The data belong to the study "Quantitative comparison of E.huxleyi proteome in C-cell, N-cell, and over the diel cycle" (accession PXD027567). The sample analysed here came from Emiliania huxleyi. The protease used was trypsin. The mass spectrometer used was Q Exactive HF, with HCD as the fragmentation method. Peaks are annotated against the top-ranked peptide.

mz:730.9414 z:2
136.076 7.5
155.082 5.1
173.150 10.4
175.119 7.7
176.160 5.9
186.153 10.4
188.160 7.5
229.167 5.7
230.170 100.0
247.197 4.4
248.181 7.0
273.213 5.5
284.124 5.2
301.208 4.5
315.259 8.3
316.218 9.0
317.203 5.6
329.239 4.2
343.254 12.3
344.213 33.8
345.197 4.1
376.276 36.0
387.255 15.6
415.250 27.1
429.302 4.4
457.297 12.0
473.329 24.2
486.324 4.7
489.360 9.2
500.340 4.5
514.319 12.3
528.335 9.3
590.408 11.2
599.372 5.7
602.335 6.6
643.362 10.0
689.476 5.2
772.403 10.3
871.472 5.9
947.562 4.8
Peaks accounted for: whole tag = 230.17, a1 = 316.22, b1 = 344.21, y1 = 376.28, a2 = 387.26, b2 = 415.25, a3 = 486.32, y2 = 489.36, b3 = 514.32, y3 = 590.41, b4 = 643.36, y4 = 689.48, b5 = 772.40, b6 = 871.47, y6 = 947.56
Proposed peptide: (tmt)-NAVEEVTLK(tmt)
Reliability: confident, 99%
Alternatives: none in contention
Formula: C59[13C]8H115N13[15N]2O20; Theoretical neutral mass: 1459.8652 Da; Share of listed intensity explained: 61%; Bonds covered: 8 of 8; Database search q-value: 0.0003; Observed mass: 1459.868 Da